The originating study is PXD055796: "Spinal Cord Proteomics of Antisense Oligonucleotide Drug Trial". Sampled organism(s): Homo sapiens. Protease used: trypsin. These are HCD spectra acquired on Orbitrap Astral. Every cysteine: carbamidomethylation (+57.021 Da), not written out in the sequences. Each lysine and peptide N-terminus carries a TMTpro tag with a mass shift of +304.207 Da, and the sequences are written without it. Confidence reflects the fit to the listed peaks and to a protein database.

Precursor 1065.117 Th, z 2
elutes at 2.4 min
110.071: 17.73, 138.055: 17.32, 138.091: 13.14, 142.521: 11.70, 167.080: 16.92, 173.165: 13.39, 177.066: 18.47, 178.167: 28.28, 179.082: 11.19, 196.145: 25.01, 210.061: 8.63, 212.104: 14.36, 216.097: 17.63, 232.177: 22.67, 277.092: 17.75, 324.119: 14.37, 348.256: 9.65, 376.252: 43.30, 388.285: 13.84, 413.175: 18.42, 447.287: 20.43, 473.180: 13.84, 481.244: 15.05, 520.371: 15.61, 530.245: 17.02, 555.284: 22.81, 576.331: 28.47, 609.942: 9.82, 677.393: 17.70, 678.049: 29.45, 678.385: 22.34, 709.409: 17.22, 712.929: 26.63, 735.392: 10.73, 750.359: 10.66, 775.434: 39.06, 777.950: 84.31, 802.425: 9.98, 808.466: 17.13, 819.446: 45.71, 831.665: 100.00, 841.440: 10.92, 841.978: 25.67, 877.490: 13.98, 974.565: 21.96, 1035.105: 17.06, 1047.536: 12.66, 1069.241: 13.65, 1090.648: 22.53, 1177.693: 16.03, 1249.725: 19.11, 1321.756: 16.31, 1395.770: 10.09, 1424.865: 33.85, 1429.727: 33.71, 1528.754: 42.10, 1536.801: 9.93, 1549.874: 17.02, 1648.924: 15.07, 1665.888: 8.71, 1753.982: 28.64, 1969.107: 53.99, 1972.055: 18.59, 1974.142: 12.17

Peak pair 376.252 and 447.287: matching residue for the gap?
The gap amounts to 71.035; the matching residue is alanine (A) at residue mass 71.037.

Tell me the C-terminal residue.
That is lysine (K).

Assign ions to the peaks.
- y3+ +EEK, 709.409
- y4+ +V, 808.466
- y7+ +PSK, 1424.865
- y7++, 712.929
- y9++ +EE, 841.978
- y10+ +A, 1753.982
- y10++, 877.490
- b1+ +A, 376.252
- b2+ +A, 447.287
- b3+ +E, 576.331
- b5+ +EP, 802.425
- b7+ +SK, 1321.756
- b9+ +VE, 1549.874
- b9++, 775.434
- y9-NH3+, 1665.888
- a1+, 348.256

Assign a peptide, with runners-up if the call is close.
AAEEPSKVEEK (prob. 0.99)

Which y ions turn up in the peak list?
y3, y4, y7, y9 and y10.

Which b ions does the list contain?
b1, b2, b3, b5, b7 and b9.